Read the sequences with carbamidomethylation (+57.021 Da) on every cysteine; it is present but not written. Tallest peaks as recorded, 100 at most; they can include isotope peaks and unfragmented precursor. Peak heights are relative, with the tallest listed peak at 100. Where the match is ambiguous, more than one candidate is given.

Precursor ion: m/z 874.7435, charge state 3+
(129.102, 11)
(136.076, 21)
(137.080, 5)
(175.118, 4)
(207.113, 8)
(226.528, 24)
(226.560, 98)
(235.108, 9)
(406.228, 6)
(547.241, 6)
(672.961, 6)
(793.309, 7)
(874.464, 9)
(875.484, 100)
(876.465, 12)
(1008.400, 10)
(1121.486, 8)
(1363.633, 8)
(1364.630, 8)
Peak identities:
- 175.118: y1
- 547.241: y5
- 793.309: y7
- 1008.400: y9
- 1121.486: y10
- 1363.633: y12
- 235.108: b2
- 207.113: a2
- 136.076: imm Y
- 137.080: imm Y 13C
- 1364.630: y12 13C
Sequences that fit: {"YANQSSAVFYKEILNTMDEGEGR": "90%"}
Modifications: none
Theoretical neutral mass: 2621.2068 Da
Mass error: +0.7 ppm

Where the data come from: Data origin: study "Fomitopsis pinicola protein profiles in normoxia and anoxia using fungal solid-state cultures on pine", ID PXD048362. Organism of origin: Fomitopsis pinicola. The protein sample was treated with trypsin for digestion. Run on Orbitrap Exploris 480.